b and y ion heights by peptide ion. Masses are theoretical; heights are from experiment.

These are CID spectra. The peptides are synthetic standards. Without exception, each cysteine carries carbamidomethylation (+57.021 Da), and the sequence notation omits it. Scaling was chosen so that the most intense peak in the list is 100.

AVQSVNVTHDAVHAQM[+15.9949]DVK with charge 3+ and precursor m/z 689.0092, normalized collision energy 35
910.423 / 100% = b17(2+)
679.844 / 19% = b13(2+)
246.181 / 13% = y2
959.957 / 13% = b18(2+)
707.339 / 7% = y6
844.398 / 6% = y7
733.856 / 6% = y13(2+)
1221.622 / 5% = b12
422.703 / 5% = y7(2+)
636.302 / 5% = y5
633.798 / 5% = y11(2+)
1051.517 / 4% = b10
508.244 / 4% = y4
599.315 / 4% = b6
299.171 / 3% = b3
507.755 / 3% = y9(2+)
611.315 / 3% = b12(2+)
1122.554 / 3% = b11
565.269 / 2% = y10(2+)
472.237 / 2% = y8(2+)
943.467 / 2% = y8
698.383 / 2% = b7
799.431 / 2% = b8
386.203 / 1% = b4
526.262 / 1% = b10(2+)
1014.504 / 1% = y9
485.272 / 1% = b5
936.490 / 1% = b9
1129.531 / 1% = y10
361.208 / 1% = y3
354.173 / 1% = y6(2+)
779.392 / 1% = b15(2+)
1358.681 / 1% = b13
1466.706 / 1% = y13
997.492 / 1% = y18(2+)

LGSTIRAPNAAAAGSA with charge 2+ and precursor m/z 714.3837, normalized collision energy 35
669.860 / 100% = b15(2+)
1052.585 / 41% = b11
699.415 / 35% = b7
1123.622 / 34% = b12
729.353 / 24% = y9
981.548 / 23% = b10
562.315 / 23% = b12(2+)
628.378 / 20% = b6
800.390 / 20% = y10
956.491 / 20% = y11
626.344 / 14% = b14(2+)
629.331 / 14% = y14(2+)
447.220 / 10% = y6
376.183 / 10% = y5
632.300 / 7% = y8
305.146 / 7% = y4
910.510 / 7% = b9
518.257 / 6% = y7
585.815 / 6% = y13(2+)
597.833 / 6% = b13(2+)
526.796 / 5% = b11(2+)
657.842 / 4% = y15(2+)
1069.575 / 4% = y12
472.277 / 3% = b5
535.291 / 3% = y12(2+)
796.468 / 2% = b8
359.193 / 2% = b4
1170.623 / 2% = y13
258.145 / 1% = b3
1257.655 / 1% = y14
1251.680 / 1% = b14
491.277 / 1% = b10(2+)
1314.676 / 1% = y15
234.108 / 1% = y3
1194.659 / 1% = b13

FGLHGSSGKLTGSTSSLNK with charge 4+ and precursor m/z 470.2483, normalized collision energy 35
461.272 / 100% = y4
548.304 / 8% = y5
577.639 / 5% = y18(3+)
577.960 / 5% = b18(3+)
615.317 / 4% = b13(2+)
455.240 / 4% = b4
665.841 / 3% = b14(2+)
558.632 / 3% = y17(3+)
571.801 / 2% = b12(2+)
374.240 / 2% = y3
444.230 / 1% = b14(3+)
274.656 / 1% = y5(2+)
410.547 / 1% = b13(3+)
325.179 / 1% = y6(2+)
649.352 / 1% = y6
456.244 / 1% = y14(3+)
709.357 / 1% = b15(2+)
447.730 / 1% = y9(2+)
261.156 / 1% = y2
231.140 / 1% = y4(2+)
712.373 / 1% = y15(2+)
752.873 / 1% = b16(2+)
512.262 / 1% = b5
228.124 / 1% = b4(2+)
640.346 / 1% = y13(2+)
205.097 / 1% = b2
492.767 / 1% = b10(2+)
256.634 / 1% = b5(2+)
809.415 / 1% = b17(2+)
596.830 / 1% = y12(2+)
427.233 / 1% = y13(3+)
436.225 / 1% = b9(2+)
543.291 / 1% = b11(2+)
683.862 / 1% = y14(2+)
300.150 / 1% = b6(2+)
504.272 / 1% = y10(2+)
147.113 / 1% = y1
736.384 / 1% = y7
397.206 / 1% = y8(2+)
502.251 / 1% = b16(3+)
568.320 / 1% = y11(2+)
686.326 / 1% = b7
318.181 / 1% = b3
793.405 / 1% = y8
599.294 / 1% = b6
328.847 / 1% = b10(3+)
379.215 / 1% = y11(3+)
187.624 / 1% = y3(2+)
539.946 / 1% = b17(3+)
475.251 / 1% = y15(3+)
343.666 / 1% = b7(2+)
368.695 / 1% = y7(2+)
894.453 / 1% = y9
372.177 / 1% = b8(2+)
381.537 / 1% = b12(3+)
780.902 / 1% = y16(2+)
291.152 / 1% = b9(3+)
871.442 / 1% = b9
984.526 / 1% = b10
1229.627 / 1% = b13
1085.574 / 1% = b11
837.444 / 1% = y17(2+)

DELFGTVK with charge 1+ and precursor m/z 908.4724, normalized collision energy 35
793.445 / 100% = y7
664.403 / 84% = y6
551.319 / 49% = y5
404.250 / 29% = y4
663.298 / 22% = b6
358.161 / 21% = b3
762.367 / 15% = b7
505.229 / 13% = b4
347.229 / 9% = y3
562.251 / 6% = b5
245.077 / 1% = b2

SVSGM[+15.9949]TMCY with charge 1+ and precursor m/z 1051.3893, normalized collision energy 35
865.289 / 100% = y7
870.315 / 55% = b8
710.285 / 29% = b7
778.257 / 29% = y6
579.244 / 16% = b6
574.200 / 15% = y4
721.235 / 12% = y5
473.152 / 7% = y3
478.197 / 6% = b5
342.112 / 5% = y2
964.357 / 1% = y8
331.161 / 1% = b4

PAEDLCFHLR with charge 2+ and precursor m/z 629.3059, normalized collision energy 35
732.361 / 100% = y5
845.445 / 79% = y6
1089.515 / 67% = y8
960.472 / 66% = y7
580.779 / 66% = y9(2+)
413.167 / 55% = b4
572.330 / 55% = y4
425.262 / 43% = y3
545.261 / 43% = y8(2+)
970.409 / 31% = b8
1083.493 / 29% = b9
526.251 / 21% = b5
298.140 / 21% = b3
288.203 / 20% = y2
1160.552 / 19% = y9
686.281 / 14% = b6
480.740 / 9% = y7(2+)
423.226 / 8% = y6(2+)
833.350 / 8% = b7
485.708 / 2% = b8(2+)
542.250 / 2% = b9(2+)
175.119 / 1% = y1

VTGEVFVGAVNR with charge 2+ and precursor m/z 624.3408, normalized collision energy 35
516.289 / 100% = y5
762.426 / 86% = y7
615.357 / 66% = y6
732.393 / 41% = b7
861.494 / 36% = y8
486.256 / 24% = b5
1047.558 / 24% = y10
459.267 / 20% = y4
387.187 / 19% = b4
388.230 / 16% = y3
633.324 / 15% = b6
789.414 / 11% = b8
860.451 / 10% = b9
289.162 / 9% = y2
959.520 / 9% = b10
574.807 / 8% = y11(2+)
524.283 / 5% = y10(2+)
201.123 / 5% = b2
990.537 / 2% = y9
1073.563 / 2% = b11
1148.606 / 1% = y11
258.145 / 1% = b3
431.251 / 1% = y8(2+)
495.772 / 1% = y9(2+)
381.716 / 1% = y7(2+)
175.119 / 1% = y1
308.182 / 1% = y6(2+)

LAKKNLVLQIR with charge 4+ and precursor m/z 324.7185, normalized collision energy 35
336.890 / 100% = b9(3+)
288.203 / 94% = y2
440.803 / 51% = b8(2+)
441.318 / 51% = b4
294.204 / 51% = b8(3+)
384.261 / 50% = b7(2+)
256.509 / 18% = b7(3+)
416.262 / 17% = y3
504.832 / 15% = b9(2+)
175.119 / 12% = y1
185.128 / 9% = b2
371.249 / 7% = y9(3+)
371.253 / 7% = y6(2+)
394.928 / 4% = y10(3+)
157.115 / 3% = b3(2+)
208.634 / 3% = y3(2+)
144.605 / 2% = y2(2+)
334.726 / 2% = b6(2+)
265.176 / 2% = y4(2+)
374.585 / 1% = b10(3+)
313.223 / 1% = b3
278.184 / 1% = b5(2+)
529.346 / 1% = y4
314.711 / 1% = y5(2+)
428.274 / 1% = y7(2+)
668.445 / 1% = b6
221.163 / 1% = b4(2+)
555.361 / 1% = b5
556.369 / 1% = y9(2+)
223.487 / 1% = b6(3+)
767.514 / 1% = b7
492.322 / 1% = y8(2+)

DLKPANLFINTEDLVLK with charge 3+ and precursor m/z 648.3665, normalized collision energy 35
899.499 / 100% = b8
931.509 / 70% = y8
752.430 / 56% = b7
506.795 / 52% = b9(2+)
450.253 / 52% = b8(2+)
914.533 / 39% = y16(2+)
716.419 / 30% = y6
817.467 / 28% = y7
1044.594 / 26% = y9
522.800 / 26% = y9(2+)
614.340 / 24% = b11(2+)
587.376 / 24% = y5
639.346 / 23% = b6
842.451 / 23% = b15(2+)
1012.583 / 20% = b9
376.719 / 19% = b7(2+)
357.213 / 16% = b3
563.816 / 14% = b10(2+)
596.335 / 13% = y10(2+)
260.197 / 11% = y2
466.258 / 9% = y8(2+)
857.991 / 7% = y15(2+)
792.917 / 7% = b14(2+)
359.265 / 7% = y3
793.943 / 6% = y14(2+)
678.862 / 6% = b12(2+)
736.375 / 6% = b13(2+)
1126.625 / 5% = b10
472.349 / 4% = y4
1191.662 / 3% = y10
229.118 / 2% = b2
525.303 / 2% = b5
409.237 / 2% = y7(2+)
320.177 / 1% = b6(2+)
709.898 / 1% = y12(2+)
227.637 / 1% = b4(2+)
294.192 / 1% = y5(2+)
745.417 / 1% = y13(2+)
263.155 / 1% = b5(2+)
454.266 / 1% = b4

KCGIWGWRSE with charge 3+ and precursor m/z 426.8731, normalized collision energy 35
323.163 / 100% = b5(2+)
634.294 / 76% = y5
317.651 / 61% = y5(2+)
410.690 / 60% = y6(2+)
351.673 / 53% = b6(2+)
459.238 / 45% = b4
577.273 / 43% = y4
148.060 / 38% = y1
645.318 / 33% = b5
522.763 / 24% = b8(2+)
289.133 / 23% = b2
289.140 / 23% = y4(2+)
566.279 / 22% = b9(2+)
391.194 / 22% = y3
444.713 / 21% = b7(2+)
575.759 / 12% = y9(2+)
702.339 / 11% = b6
235.092 / 7% = y2
346.154 / 2% = b3
495.743 / 2% = y8(2+)
467.233 / 2% = y7(2+)
820.374 / 1% = y6
196.100 / 1% = y3(2+)
230.123 / 1% = b4(2+)
145.070 / 1% = b2(2+)
933.458 / 1% = y7
888.419 / 1% = b7

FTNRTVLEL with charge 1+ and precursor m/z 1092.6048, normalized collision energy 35
961.510 / 100% = b8
832.468 / 19% = b7
519.267 / 14% = b4
730.446 / 10% = y6
844.489 / 8% = y7
620.315 / 5% = b5
719.383 / 4% = b6
945.536 / 4% = y8
574.345 / 2% = y5
374.229 / 1% = y3

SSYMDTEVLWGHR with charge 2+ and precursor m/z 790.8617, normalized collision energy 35
668.363 / 100% = y5
997.521 / 83% = y8
555.279 / 79% = y4
767.431 / 69% = y6
1112.548 / 65% = y9
369.199 / 50% = y3
896.474 / 43% = y7
703.806 / 38% = b12(2+)
703.830 / 38% = y11(2+)
913.361 / 29% = b8
622.298 / 26% = y10(2+)
747.346 / 23% = y12(2+)
1243.589 / 23% = y10
1406.604 / 20% = b12
1406.652 / 20% = y11
1026.445 / 17% = b9
499.264 / 17% = y8(2+)
584.202 / 16% = b5
1212.524 / 12% = b10
814.292 / 11% = b7
685.250 / 11% = b6
312.178 / 9% = y2
338.135 / 8% = b3
469.175 / 5% = b4
1269.546 / 5% = b11
384.219 / 3% = y6(2+)
1493.684 / 1% = y12